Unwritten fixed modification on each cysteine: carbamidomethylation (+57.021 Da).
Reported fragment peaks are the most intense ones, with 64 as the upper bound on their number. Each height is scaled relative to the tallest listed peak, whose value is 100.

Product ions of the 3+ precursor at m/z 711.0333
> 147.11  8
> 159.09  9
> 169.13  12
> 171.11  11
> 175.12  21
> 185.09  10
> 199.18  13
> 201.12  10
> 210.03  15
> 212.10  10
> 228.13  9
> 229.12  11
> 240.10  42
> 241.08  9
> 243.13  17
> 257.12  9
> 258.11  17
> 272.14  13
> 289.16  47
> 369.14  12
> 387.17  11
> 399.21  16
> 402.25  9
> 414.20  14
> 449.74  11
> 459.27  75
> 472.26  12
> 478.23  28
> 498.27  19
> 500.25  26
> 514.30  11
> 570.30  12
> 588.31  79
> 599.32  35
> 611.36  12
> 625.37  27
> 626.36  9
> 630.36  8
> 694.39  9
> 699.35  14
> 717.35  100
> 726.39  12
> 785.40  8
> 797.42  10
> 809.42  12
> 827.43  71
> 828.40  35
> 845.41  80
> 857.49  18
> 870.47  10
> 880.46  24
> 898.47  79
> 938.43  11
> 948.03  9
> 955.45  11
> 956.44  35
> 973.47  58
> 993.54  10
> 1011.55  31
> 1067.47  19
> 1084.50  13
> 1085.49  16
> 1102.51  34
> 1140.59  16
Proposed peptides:
* [Carbamyl]-SKLKSIEQSIEQEEGLNR - 90%
PTMs: carbamylation on the N-terminus
Molecular formula: C88H151N27O34
Monoisotopic mass: 2130.0917 Da
Precursor mass error: -6.4 ppm
Source protein: Syntaxin-1A (STX1A, Q16623)
Residues whose order the peaks leave open: S1-E11
Interpreted peaks:
175.12	y1
289.16	y2
402.25	y3
459.27	y4
588.31	y5
717.35	y6
845.41	y7
272.14	y2-NH3
570.30	y5-H2O
699.35	y6-H2O
414.20	y7-H2O++
956.44	y8-H2O

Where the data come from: Origin (species): Homo sapiens. Conditions of this sample: material: lung tissue; clinical group: adjacent non-malignant lung tissue; method: nanoLC-MS/MS, Q Exactive Plus, data-dependent, label-free. Protein cleavage by trypsin. Ion dissociation was performed by HCD.